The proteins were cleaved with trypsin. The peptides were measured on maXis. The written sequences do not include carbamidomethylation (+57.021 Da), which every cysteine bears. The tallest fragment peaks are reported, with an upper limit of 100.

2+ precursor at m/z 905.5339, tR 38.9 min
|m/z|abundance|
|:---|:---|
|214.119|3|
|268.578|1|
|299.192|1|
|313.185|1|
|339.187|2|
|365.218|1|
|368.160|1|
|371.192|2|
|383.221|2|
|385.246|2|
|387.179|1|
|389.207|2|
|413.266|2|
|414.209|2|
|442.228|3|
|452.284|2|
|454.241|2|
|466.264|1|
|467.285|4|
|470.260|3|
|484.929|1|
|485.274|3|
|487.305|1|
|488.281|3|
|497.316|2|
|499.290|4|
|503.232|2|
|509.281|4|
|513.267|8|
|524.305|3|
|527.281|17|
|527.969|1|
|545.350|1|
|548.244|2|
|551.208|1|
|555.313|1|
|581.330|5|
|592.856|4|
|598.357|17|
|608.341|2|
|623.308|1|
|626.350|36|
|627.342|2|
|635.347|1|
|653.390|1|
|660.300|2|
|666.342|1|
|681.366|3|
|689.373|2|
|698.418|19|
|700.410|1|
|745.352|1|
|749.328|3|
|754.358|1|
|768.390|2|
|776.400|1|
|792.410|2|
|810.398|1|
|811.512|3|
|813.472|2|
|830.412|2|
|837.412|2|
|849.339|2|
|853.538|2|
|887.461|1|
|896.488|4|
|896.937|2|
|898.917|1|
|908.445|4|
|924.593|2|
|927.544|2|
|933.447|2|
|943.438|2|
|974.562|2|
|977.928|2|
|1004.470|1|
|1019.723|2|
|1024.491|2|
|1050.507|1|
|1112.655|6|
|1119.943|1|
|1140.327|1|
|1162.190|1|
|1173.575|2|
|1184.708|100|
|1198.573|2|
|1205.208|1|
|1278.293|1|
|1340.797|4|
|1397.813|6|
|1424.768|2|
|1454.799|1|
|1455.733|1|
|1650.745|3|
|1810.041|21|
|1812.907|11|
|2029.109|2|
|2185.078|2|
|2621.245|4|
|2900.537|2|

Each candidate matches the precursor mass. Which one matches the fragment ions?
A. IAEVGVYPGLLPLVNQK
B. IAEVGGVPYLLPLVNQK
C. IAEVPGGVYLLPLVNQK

Select B (IAEVGGVPYLLPLVNQK).

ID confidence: good, 90%
Labelled peaks: 389.21 -> y3, 488.28 -> y4, 698.42 -> y6, 811.51 -> y7, 924.59 -> y8, 1184.71 -> y10, 592.86 -> y10^2, 1340.80 -> y12, 1397.81 -> y13, 813.47 -> y15^2, 470.26 -> b5, 527.28 -> b6, 626.35 -> b7, 1112.66 -> b11, 509.28 -> b6-H2O, 608.34 -> b7-H2O, 499.29 -> a6, 598.36 -> a7, 1810.04 -> p, 214.12 -> internal VN, 313.19 -> internal VGGV